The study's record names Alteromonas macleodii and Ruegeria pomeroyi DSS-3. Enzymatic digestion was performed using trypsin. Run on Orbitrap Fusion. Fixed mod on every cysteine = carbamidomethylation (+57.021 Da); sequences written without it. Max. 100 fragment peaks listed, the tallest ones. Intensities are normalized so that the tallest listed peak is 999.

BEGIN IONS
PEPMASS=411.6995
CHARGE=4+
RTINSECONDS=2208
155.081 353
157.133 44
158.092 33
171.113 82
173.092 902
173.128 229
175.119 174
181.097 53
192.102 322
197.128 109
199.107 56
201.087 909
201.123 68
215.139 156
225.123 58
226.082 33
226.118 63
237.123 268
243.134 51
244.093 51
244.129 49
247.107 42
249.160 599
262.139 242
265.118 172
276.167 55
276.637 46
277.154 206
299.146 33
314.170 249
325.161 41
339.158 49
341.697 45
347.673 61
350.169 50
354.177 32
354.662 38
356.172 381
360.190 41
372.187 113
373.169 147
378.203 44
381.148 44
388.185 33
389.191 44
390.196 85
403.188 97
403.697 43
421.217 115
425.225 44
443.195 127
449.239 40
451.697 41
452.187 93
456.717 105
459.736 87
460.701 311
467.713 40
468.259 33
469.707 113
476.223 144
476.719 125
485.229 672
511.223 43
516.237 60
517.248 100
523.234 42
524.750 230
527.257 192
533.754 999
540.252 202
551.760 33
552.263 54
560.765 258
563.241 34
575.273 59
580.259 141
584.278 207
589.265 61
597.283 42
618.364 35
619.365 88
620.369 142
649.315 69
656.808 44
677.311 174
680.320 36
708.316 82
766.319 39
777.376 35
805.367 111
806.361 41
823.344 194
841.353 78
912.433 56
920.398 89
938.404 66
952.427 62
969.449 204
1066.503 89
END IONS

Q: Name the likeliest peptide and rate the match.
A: AELYTPGGGRDHQDK
Match probability: 99%

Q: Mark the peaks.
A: int. PG = 155.081; int. TP-CO = 171.113; a2 = 173.092; int. TP-H2O = 181.097; int. TP = 199.107; b2 = 201.087; int. EL-CO = 215.139; int. EL-H2O = 225.123; int. YT-CO = 237.123; int. EL = 243.134; int. QD = 244.093; y2-H2O = 244.129; int. YT-H2O = 247.107; int. LY-CO = 249.160; y2 = 262.139; int. YT = 265.118; int. LY = 277.154; b3 = 314.170; y10+++ = 356.172; int. LYT-H2O = 360.190; y3-H2O = 372.187; y3-NH3 = 373.169; int. LYT = 378.203; int. DHQ = 381.148; y3 = 390.196; int. PGGGR = 425.225; y8++ = 456.717; y9-H2O++ = 476.223; y9-NH3++ = 476.719; y9++ = 485.229; y10-H2O++ = 524.750; y4 = 527.257; y10++ = 533.754; int. PGGGRD = 540.252; y11-H2O++ = 575.273; y11++ = 584.278; y12-H2O++ = 656.808; y8 = 912.433; y9-NH3 = 952.427; y9 = 969.449; y10 = 1066.503